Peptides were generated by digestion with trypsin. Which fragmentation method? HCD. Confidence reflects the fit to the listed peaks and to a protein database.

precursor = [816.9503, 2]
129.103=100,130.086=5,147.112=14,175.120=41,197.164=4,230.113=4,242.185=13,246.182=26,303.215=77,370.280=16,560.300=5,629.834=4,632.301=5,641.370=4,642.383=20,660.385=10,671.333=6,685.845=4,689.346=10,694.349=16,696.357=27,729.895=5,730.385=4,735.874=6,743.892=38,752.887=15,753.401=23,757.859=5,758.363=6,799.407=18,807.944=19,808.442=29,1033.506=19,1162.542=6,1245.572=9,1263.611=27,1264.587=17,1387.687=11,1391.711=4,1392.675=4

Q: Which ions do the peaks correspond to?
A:
y1 147.11
y2 246.18
y5 560.30
y6 689.35
y9 1033.51
y10 1162.54
y11 1263.61
y11^2 632.30
y12 1391.71
y12^2 696.36
y13^2 752.89
b2 242.19
b3 370.28
b11^2 629.83
b12 1387.69
b12^2 694.35
b13^2 743.89
y1-18 129.10
y1-17 130.09
y6-18 671.33
y11-18 1245.57
b7-17 799.41
b12-17^2 685.85
prec-18^2 807.94
prec-17^2 808.44

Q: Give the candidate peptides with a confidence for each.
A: KLKTETDKENAEVK - 99%